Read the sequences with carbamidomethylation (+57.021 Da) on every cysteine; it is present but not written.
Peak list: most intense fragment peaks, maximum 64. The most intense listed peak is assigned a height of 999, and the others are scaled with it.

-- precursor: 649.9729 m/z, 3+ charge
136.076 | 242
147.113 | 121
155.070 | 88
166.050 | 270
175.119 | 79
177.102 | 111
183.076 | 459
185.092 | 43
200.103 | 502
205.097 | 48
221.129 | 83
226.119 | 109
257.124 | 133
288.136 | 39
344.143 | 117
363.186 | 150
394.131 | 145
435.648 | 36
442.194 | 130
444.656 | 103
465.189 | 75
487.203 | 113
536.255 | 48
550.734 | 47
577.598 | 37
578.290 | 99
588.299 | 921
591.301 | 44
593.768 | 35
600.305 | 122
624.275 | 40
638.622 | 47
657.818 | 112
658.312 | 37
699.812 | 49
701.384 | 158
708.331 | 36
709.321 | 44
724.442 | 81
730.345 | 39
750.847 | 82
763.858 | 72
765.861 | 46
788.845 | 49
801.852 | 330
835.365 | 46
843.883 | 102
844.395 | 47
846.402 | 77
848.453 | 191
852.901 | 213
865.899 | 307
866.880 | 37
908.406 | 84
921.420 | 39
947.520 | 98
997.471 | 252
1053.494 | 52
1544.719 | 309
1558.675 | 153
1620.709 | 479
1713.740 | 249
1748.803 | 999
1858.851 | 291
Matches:
* AQGFTEDTIVFLPQTDK plus a calcium ion in place of two protons (+37.947 Da), site not determined: 0.90
Peaks accounted for: 147.113 (y1+); 177.102 (internal GF-CO); 183.076 (b2-NH3+); 200.103 (b2+); 205.097 (internal GF); 226.119 (internal PQ); 257.124 (b3+); 363.186 (y3+); 442.194 (internal PQTD); 588.299 (y5+); 657.818 (y11++); 701.384 (y6+); 763.858 (y13-H2O++); 846.402 (y14++); 848.453 (y7+); 865.899 (y15-H2O++); 947.520 (y8+); 1544.719 (y13+); 1748.803 (y15+); 1858.851 (y16-H2O+)

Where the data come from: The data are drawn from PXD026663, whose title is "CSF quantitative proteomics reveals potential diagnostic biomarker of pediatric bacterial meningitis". The sample was taken from Homo sapiens. The sample: material: cerebrospinal fluid. The digestion used trypsin. Acquisition was done on Q Exactive. Fragment peaks have been charge-reduced to 1+ wherever their charge could be determined.